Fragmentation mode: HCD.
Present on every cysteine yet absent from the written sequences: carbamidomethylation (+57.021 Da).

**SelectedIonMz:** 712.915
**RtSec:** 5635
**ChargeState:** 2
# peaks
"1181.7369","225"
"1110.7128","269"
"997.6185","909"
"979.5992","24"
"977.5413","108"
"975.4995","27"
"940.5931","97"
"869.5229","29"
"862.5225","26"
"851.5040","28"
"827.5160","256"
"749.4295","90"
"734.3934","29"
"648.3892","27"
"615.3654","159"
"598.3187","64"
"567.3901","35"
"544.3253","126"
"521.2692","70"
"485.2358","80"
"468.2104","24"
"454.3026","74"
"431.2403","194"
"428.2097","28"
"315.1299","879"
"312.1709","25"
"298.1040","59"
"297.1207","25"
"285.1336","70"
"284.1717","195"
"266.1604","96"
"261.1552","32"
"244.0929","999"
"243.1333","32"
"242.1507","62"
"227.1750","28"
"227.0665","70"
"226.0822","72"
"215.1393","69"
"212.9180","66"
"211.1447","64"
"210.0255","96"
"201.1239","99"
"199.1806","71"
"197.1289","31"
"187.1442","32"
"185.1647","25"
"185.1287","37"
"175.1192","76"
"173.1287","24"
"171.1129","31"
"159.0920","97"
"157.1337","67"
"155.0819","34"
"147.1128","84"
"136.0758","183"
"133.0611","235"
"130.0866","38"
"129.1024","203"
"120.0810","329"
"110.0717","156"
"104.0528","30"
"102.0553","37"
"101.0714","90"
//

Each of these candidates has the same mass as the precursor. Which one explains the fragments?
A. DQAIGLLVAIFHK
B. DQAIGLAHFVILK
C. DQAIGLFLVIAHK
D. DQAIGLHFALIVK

Answer: A
Count the b and y ions that match: 15 for A, 11 for B, 12 for C and 11 for D.

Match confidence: 99%
Interpreted peaks:
ion	m/z
imm(Q)	101.0714
imm(H)	110.0717
imm(F)	120.0810
y1-H2O	129.1024
y1-NH3	130.0866
y1	147.1128
int AI-CO	157.1337
int IG	171.1129
int AI	185.1287
int LL-CO	199.1806
b2-H2O	226.0822
b2-NH3	227.0665
int LL	227.1750
int AIG	242.1507
b2	244.0929
y2-H2O	266.1604
y2	284.1717
int FH	285.1336
b3-H2O	297.1207
b3-NH3	298.1040
b3	315.1299
b4	428.2097
y3	431.2403
b5-NH3	468.2104
b5	485.2358
y4	544.3253
b6	598.3187
y5	615.3654
y7	827.5160
y8	940.5931
y9	997.6185
y10	1110.7128
y11	1181.7369